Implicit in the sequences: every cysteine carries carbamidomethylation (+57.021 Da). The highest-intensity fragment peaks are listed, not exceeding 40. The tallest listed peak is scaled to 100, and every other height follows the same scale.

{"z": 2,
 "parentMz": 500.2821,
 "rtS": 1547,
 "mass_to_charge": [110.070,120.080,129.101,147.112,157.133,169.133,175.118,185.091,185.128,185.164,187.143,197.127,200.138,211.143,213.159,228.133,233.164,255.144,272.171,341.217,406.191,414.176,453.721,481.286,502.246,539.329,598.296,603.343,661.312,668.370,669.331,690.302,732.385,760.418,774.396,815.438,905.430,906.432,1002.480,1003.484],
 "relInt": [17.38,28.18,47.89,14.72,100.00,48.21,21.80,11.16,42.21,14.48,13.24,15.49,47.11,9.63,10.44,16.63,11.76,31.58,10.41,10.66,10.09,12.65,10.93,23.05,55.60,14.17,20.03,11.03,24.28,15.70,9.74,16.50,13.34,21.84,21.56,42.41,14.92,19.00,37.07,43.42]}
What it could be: {"AIFEHLAAK": "99%"}
Mods: none
Chemical formula: C47H74N12O12
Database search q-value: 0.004
From protein: Adenylosuccinate lyase (Fjoh_5015, A5F9V7)
Organism: Flavobacterium johnsoniae
Termini: one end was not made by the enzyme
Assignments:
147.112 → y1
539.329 → y5
668.370 → y6
815.438 → y7
185.128 → b2
598.296 → b5
129.101 → y1-H2O
200.138 → y2-H2O
157.133 → a2
414.176 → internal-FEH
110.070 → Imm-H
120.080 → Imm-F

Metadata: Taxon: Flavobacterium johnsoniae UW101. Sample conditions: strain: UW101; material: soluble fraction; extract: SDS-PAGE gel bands, trypsin digest. The enzyme used for digestion was trypsin. Mass spectrometer: Orbitrap Fusion Lumos.